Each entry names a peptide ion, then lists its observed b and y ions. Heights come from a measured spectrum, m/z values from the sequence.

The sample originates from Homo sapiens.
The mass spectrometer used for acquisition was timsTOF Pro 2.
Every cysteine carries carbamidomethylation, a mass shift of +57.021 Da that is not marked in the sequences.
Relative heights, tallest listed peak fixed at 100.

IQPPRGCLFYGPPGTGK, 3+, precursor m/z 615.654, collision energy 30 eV
mz = 242.150, y = 22, ann = b2
mz = 388.701, y = 24, ann = y8(2+)
mz = 459.256, y = 17, ann = y5
mz = 535.284, y = 32, ann = b9(2+)
mz = 556.309, y = 27, ann = y6
mz = 598.792, y = 30, ann = y11(2+)
mz = 613.330, y = 38, ann = y7
mz = 616.816, y = 15, ann = b10(2+)
mz = 753.880, y = 28, ann = y14(2+)
mz = 776.394, y = 15, ann = y8
mz = 802.406, y = 100, ann = y15(2+)
mz = 809.409, y = 6, ann = b7
mz = 866.435, y = 42, ann = y16(2+)
mz = 923.462, y = 20, ann = y9
mz = 1069.561, y = 2, ann = b9
mz = 1289.646, y = 13, ann = b11

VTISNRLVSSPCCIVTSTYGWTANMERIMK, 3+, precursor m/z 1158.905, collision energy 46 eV
mz = 278.153, y = 100, ann = y2
mz = 640.318, y = 92, ann = y10(2+)
mz = 671.383, y = 30, ann = b6
mz = 676.381, y = 87, ann = y5
mz = 750.360, y = 86, ann = y12(2+)
mz = 843.937, y = 35, ann = b15(2+)
mz = 883.536, y = 58, ann = b8
mz = 921.464, y = 38, ann = y7
mz = 937.977, y = 34, ann = b17(2+)
mz = 992.502, y = 32, ann = y8
mz = 1057.600, y = 60, ann = b10
mz = 1098.543, y = 44, ann = b20(2+)
mz = 1161.031, y = 92, ann = y19(2+)
mz = 1191.583, y = 38, ann = b21(2+)
mz = 1279.629, y = 67, ann = y10
mz = 1336.650, y = 28, ann = y11

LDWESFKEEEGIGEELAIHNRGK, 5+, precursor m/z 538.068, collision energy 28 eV
mz = 204.134, y = 44, ann = y2
mz = 415.198, y = 35, ann = b3
mz = 454.775, y = 52, ann = y8(2+)
mz = 474.278, y = 27, ann = y4
mz = 519.296, y = 41, ann = y9(2+)
mz = 544.240, y = 36, ann = b4
mz = 582.764, y = 63, ann = b9(2+)
mz = 583.817, y = 100, ann = y10(2+)
mz = 611.337, y = 28, ann = y5
mz = 612.328, y = 25, ann = y11(2+)
mz = 631.272, y = 36, ann = b5
mz = 647.285, y = 29, ann = b10(2+)
mz = 668.870, y = 49, ann = y12(2+)
mz = 675.796, y = 31, ann = b11(2+)
mz = 697.381, y = 51, ann = y13(2+)
mz = 724.421, y = 8, ann = y6
mz = 795.458, y = 40, ann = y7
mz = 908.542, y = 22, ann = y8
mz = 1035.478, y = 12, ann = b8
mz = 1164.521, y = 14, ann = b9

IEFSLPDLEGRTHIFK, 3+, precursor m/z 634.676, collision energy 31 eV
mz = 243.134, y = 23, ann = b2
mz = 294.181, y = 12, ann = y2
mz = 390.202, y = 14, ann = b3
mz = 407.265, y = 9, ann = y3
mz = 429.751, y = 13, ann = y7(2+)
mz = 477.234, y = 8, ann = b4
mz = 544.324, y = 10, ann = y4
mz = 550.814, y = 16, ann = y9(2+)
mz = 590.318, y = 9, ann = b5
mz = 608.328, y = 10, ann = y10(2+)
mz = 629.327, y = 11, ann = b11(2+)
mz = 645.372, y = 6, ann = y5
mz = 656.854, y = 26, ann = y11(2+)
mz = 713.396, y = 23, ann = y12(2+)
mz = 748.381, y = 6, ann = b13(2+)
mz = 756.912, y = 42, ann = y13(2+)
mz = 830.446, y = 100, ann = y14(2+)
mz = 858.494, y = 10, ann = y7
mz = 894.968, y = 47, ann = y15(2+)
mz = 987.537, y = 7, ann = y8
mz = 1100.621, y = 8, ann = y9
mz = 1215.648, y = 7, ann = y10
mz = 1312.701, y = 8, ann = y11
mz = 1512.817, y = 8, ann = y13

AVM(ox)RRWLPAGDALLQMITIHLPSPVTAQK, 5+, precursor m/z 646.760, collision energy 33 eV
mz = 318.148, y = 35, ann = b3
mz = 322.192, y = 48, ann = y6(2+)
mz = 346.208, y = 36, ann = y3
mz = 408.719, y = 3, ann = b6(2+)
mz = 447.256, y = 22, ann = y4
mz = 474.249, y = 35, ann = b4
mz = 539.306, y = 46, ann = y10(2+)
mz = 546.325, y = 38, ann = y5
mz = 549.305, y = 40, ann = b9(2+)
mz = 577.816, y = 48, ann = b10(2+)
mz = 595.848, y = 35, ann = y11(2+)
mz = 630.350, y = 42, ann = b5
mz = 635.330, y = 59, ann = b11(2+)
mz = 643.377, y = 39, ann = y6
mz = 646.372, y = 43, ann = y12(2+)
mz = 670.848, y = 55, ann = b12(2+)
mz = 702.914, y = 56, ann = y13(2+)
mz = 727.390, y = 100, ann = b13(2+)
mz = 730.409, y = 24, ann = y7
mz = 768.434, y = 33, ann = y14(2+)
mz = 783.932, y = 68, ann = b14(2+)
mz = 816.430, y = 40, ann = b6
mz = 827.462, y = 84, ann = y8
mz = 832.464, y = 40, ann = y15(2+)
mz = 847.962, y = 34, ann = b15(2+)
mz = 889.006, y = 41, ann = y16(2+)
mz = 913.482, y = 32, ann = b16(2+)
mz = 940.546, y = 22, ann = y9
mz = 1020.548, y = 52, ann = b18(2+)
mz = 1038.580, y = 21, ann = y19(2+)
mz = 1077.605, y = 49, ann = y10
mz = 1190.689, y = 9, ann = y11
mz = 1291.737, y = 7, ann = y12

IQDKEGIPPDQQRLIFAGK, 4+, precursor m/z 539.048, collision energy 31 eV
mz = 204.134, y = 19, ann = y2
mz = 275.171, y = 21, ann = y3
mz = 357.177, y = 32, ann = b3
mz = 422.240, y = 40, ann = y4
mz = 485.272, y = 16, ann = b4
mz = 530.817, y = 17, ann = y9(2+)
mz = 588.330, y = 22, ann = y10(2+)
mz = 614.314, y = 17, ann = b5
mz = 636.857, y = 100, ann = y11(2+)
mz = 648.408, y = 11, ann = y6
mz = 671.336, y = 76, ann = b6
mz = 685.383, y = 81, ann = y12(2+)
mz = 784.420, y = 17, ann = b7
mz = 804.509, y = 12, ann = y7
mz = 932.568, y = 3, ann = y8
mz = 940.007, y = 21, ann = b16(2+)
mz = 1060.626, y = 14, ann = y9
mz = 1175.653, y = 15, ann = y10
mz = 1272.706, y = 27, ann = y11

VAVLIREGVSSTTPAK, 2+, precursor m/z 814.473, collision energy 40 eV
mz = 270.181, y = 82, ann = b3
mz = 315.203, y = 38, ann = y3
mz = 416.250, y = 100, ann = y4
mz = 781.493, y = 83, ann = b7
mz = 1313.742, y = 53, ann = b13

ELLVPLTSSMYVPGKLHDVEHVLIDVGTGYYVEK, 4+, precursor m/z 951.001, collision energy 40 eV
mz = 243.134, y = 47, ann = b2
mz = 356.218, y = 100, ann = b3
mz = 455.286, y = 72, ann = b4
mz = 538.287, y = 26, ann = y4
mz = 728.390, y = 41, ann = y13(2+)
mz = 758.372, y = 45, ann = y6
mz = 766.471, y = 28, ann = b7
mz = 796.920, y = 44, ann = y14(2+)
mz = 859.420, y = 11, ann = y7
mz = 861.441, y = 26, ann = y15(2+)
mz = 916.441, y = 39, ann = y8
mz = 940.535, y = 23, ann = b9
mz = 1015.509, y = 44, ann = y9
mz = 1037.018, y = 41, ann = y18(2+)
mz = 1071.575, y = 54, ann = b10
mz = 1130.536, y = 18, ann = y10
mz = 1243.620, y = 16, ann = y11
mz = 1284.179, y = 26, ann = y23(2+)
mz = 1356.705, y = 30, ann = y12

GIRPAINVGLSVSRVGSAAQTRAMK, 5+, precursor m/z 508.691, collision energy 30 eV
mz = 327.214, y = 67, ann = b3
mz = 424.267, y = 100, ann = b4
mz = 495.304, y = 64, ann = b5
mz = 606.339, y = 79, ann = y5
mz = 608.388, y = 50, ann = b6
mz = 722.431, y = 36, ann = b7
mz = 731.401, y = 71, ann = y14(2+)
mz = 760.457, y = 70, ann = b15(2+)
mz = 774.917, y = 40, ann = y15(2+)
mz = 805.435, y = 34, ann = y7
mz = 859.970, y = 57, ann = y17(2+)
mz = 876.472, y = 37, ann = y8
mz = 878.521, y = 100, ann = b9
mz = 903.521, y = 33, ann = b19(2+)

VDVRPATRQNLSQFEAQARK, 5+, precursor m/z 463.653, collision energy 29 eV
mz = 351.698, y = 60, ann = y6(2+)
mz = 374.251, y = 36, ann = y3
mz = 470.272, y = 6, ann = b4
mz = 502.310, y = 42, ann = y4
mz = 569.310, y = 34, ann = b10(2+)
mz = 573.347, y = 100, ann = y5
mz = 702.389, y = 38, ann = y6
mz = 733.397, y = 45, ann = b13(2+)
mz = 849.458, y = 38, ann = y7
mz = 977.516, y = 52, ann = y8

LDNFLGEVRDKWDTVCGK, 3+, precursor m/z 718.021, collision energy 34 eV
mz = 343.161, y = 31, ann = b3
mz = 463.233, y = 25, ann = y4
mz = 490.230, y = 20, ann = b4
mz = 564.281, y = 21, ann = y5
mz = 603.314, y = 33, ann = b5
mz = 632.809, y = 37, ann = y10(2+)
mz = 644.338, y = 36, ann = b11(2+)
mz = 660.335, y = 16, ann = b6
mz = 679.308, y = 17, ann = y6
mz = 682.343, y = 49, ann = y11(2+)
mz = 737.378, y = 35, ann = b12(2+)
mz = 775.375, y = 48, ann = y13(2+)
mz = 831.917, y = 100, ann = y14(2+)
mz = 865.387, y = 39, ann = y7
mz = 888.446, y = 27, ann = b8
mz = 905.451, y = 24, ann = y15(2+)
mz = 962.473, y = 45, ann = y16(2+)
mz = 974.965, y = 10, ann = b16(2+)
mz = 1019.986, y = 28, ann = y17(2+)

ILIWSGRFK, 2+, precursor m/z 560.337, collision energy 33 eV
mz = 227.175, y = 21, ann = b2
mz = 340.259, y = 54, ann = b3
mz = 450.282, y = 13, ann = y3
mz = 507.304, y = 33, ann = y4
mz = 526.339, y = 19, ann = b4
mz = 594.336, y = 74, ann = y5
mz = 613.371, y = 14, ann = b5
mz = 780.415, y = 100, ann = y6
mz = 826.493, y = 21, ann = b7
mz = 893.499, y = 100, ann = y7
mz = 1006.583, y = 20, ann = y8